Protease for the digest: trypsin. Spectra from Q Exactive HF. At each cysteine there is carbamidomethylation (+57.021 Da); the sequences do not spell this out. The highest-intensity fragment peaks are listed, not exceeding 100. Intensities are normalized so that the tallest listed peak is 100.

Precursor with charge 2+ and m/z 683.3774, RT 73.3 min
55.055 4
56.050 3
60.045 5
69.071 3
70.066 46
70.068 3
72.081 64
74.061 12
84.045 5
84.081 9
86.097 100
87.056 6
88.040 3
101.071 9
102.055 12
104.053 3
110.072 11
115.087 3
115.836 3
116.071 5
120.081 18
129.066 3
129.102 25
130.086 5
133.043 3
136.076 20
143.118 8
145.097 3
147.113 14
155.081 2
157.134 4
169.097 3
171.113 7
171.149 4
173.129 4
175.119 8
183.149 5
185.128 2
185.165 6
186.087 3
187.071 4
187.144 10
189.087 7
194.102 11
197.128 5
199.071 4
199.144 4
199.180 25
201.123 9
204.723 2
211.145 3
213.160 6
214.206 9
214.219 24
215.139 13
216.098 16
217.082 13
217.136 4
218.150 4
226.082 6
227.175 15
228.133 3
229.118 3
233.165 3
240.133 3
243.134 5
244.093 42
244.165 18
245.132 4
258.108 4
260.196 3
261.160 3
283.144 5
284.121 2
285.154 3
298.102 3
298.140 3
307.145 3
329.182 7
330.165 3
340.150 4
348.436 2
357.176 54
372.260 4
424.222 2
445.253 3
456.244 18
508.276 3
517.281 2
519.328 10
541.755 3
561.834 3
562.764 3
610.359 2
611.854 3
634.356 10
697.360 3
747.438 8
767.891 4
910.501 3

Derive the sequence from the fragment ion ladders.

The neutral mass is 1364.740 Da for the 2+ precursor at m/z 683.3774.

Reading the y ions from the C-terminus, with water plus a proton (19.018) as the start:
y1 147.113: +128.095 = K
y2 244.165: +97.052 = P
y3 372.260: +128.095 = K
y4 519.328: +147.068 = F
y5 634.356: +115.028 = D
y6 747.438: +113.082 = L/I
y7 910.501: +163.063 = Y
Step from the final y ion to the whole peptide (MH+): 455.25 = an open gap

Series: b; read from: N-terminus; start: a proton (1.007):
b2 244.093: +243.086 = a gap, perhaps D + Q, or E + N, or G + W
b3 357.176: +113.083 = L/I
b4 456.244: +99.068 = V

The steps fix [243.086]LVYLDFKPK, where a mass stands for residues that they leave open. L = Leu or Ile.

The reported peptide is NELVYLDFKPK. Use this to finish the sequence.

243.086 = NE (calculated 243.086)
The whole peptide comes to 1364.734 Da, against 1364.740 measured.

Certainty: 0.99
Annotation:
- 70.07: immonium P
- 72.08: immonium V
- 84.05: immonium E-H2O
- 84.08: immonium K-NH3
- 86.10: immonium L/I
- 87.06: a1
- 88.04: immonium D
- 102.06: immonium E
- 120.08: immonium F
- 129.10: y1-H2O
- 130.09: y1-NH3
- 136.08: immonium Y
- 147.11: y1
- 185.17: int LV-CO
- 201.12: int LD-CO
- 213.16: int LV
- 215.14: int EL-CO
- 216.10: a2
- 226.08: b2-H2O
- 229.12: int LD
- 243.13: int EL
- 244.09: b2
- 244.17: y2
- 329.18: a3
- 340.15: b3-NH3
- 357.18: b3
- 372.26: y3
- 456.24: b4
- 519.33: y4
- 561.83: y9++
- 634.36: y5
- 747.44: y6
- 910.50: y7